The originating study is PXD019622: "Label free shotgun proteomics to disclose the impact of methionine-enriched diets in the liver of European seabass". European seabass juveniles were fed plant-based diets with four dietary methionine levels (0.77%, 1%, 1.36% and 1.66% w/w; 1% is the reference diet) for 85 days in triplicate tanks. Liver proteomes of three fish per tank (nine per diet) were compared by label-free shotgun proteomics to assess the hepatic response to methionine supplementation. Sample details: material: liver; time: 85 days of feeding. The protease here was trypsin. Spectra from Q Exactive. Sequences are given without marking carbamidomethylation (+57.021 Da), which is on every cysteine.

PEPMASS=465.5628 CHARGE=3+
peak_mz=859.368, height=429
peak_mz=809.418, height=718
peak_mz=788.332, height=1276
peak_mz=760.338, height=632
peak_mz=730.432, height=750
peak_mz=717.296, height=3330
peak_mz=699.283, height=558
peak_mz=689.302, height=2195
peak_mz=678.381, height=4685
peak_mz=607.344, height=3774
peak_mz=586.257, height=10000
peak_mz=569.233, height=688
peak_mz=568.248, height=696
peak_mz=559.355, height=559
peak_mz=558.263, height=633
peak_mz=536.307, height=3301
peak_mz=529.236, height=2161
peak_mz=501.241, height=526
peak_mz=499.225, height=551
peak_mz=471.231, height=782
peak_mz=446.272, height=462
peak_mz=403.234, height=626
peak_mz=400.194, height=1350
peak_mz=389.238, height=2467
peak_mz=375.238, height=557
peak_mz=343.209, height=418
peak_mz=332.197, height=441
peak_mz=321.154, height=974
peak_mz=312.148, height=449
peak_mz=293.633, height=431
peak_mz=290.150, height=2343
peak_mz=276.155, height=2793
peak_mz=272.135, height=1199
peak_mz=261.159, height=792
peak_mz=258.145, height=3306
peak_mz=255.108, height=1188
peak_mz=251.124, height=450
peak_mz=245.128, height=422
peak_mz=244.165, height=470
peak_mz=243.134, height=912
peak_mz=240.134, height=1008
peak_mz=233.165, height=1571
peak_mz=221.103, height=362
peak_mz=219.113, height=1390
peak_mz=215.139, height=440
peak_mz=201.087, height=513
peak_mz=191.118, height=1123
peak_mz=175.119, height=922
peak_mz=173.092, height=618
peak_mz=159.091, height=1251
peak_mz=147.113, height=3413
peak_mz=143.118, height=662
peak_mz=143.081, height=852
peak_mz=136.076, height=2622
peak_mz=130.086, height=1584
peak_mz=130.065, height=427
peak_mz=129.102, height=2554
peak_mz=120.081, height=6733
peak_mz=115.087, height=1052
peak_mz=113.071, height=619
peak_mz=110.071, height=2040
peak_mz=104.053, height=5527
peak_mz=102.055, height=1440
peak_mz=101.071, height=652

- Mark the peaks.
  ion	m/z
y1	147.113
y2	276.155
y3	389.238
y4	536.307
y5	607.344
y6	678.381
y7	809.418
b2	272.135
b3	400.194
b4	529.236
b5	586.257
b5++	293.633
b6	717.296
b7	788.332
b8	859.368
y1-H2O	129.102
y1-NH3	130.086
y2-H2O	258.145
b2-NH3	255.108
b5-H2O	568.248
b5-NH3	569.233
b6-H2O	699.283
a4	501.241
a5	558.263
a6	689.302
a7	760.338
internal-AA-CO	115.087
internal-AA	143.081
internal-AF-CO	191.118
internal-IE-CO	215.139
internal-AF	219.113
internal-FI-CO	233.165
internal-IE	243.134
internal-FI	261.159
internal-AAF	290.150
internal-AFI	332.197
internal-AAFI	403.234
internal-RQEG	471.231
imm Q	101.071
imm E	102.055
imm M	104.053
imm F	120.081

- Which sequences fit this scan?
  DRQEGMAAFIEK (secure)

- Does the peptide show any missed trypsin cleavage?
  Yes, 1; the enzyme did not cut after R2.